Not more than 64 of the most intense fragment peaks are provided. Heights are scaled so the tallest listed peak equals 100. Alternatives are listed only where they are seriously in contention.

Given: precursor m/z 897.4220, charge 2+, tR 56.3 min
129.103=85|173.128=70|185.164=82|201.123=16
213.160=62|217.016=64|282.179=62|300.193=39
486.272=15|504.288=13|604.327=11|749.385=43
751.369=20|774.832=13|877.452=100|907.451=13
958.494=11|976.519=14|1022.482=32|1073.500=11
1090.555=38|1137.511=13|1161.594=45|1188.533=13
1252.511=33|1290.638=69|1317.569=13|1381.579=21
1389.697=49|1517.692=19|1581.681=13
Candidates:
- IVSIEDDN[Deamidated]GVM[Oxidation]QDTIK: 99%
Mods: deamidation on N8 and oxidation on M11 | Calculated monoisotopic mass: 1792.8401 Da | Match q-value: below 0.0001 | Protein: Nicotinate phosphoribosyltransferase (IGS65_005590, A0AAX1K0Z5) | Residues: 330-345 | Order not shown by the fragments: I1-V2, E5-D6, G9-V10, Q12-K16
Peak annotations:
y1-18	129.103
a2	185.164
b2	213.160
b3-18	282.179
b3	300.193
y5	604.327
y6	751.369
y8	907.451
y9	1022.482
y10	1137.511
y11-64	1188.533
y12	1381.579
y14-64	1517.692
y14	1581.681

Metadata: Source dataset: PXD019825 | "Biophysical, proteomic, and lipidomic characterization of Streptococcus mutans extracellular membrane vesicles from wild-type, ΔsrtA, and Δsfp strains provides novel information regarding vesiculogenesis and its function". Organism: Streptococcus mutans serotype C. Conditions of this sample: material: cytoplasmic membrane; medium: Terleckyj defined medium; genotype: sfp deletion. The peptides come from proteins digested with trypsin. Tandem mass spectra were obtained on Q Exactive HF.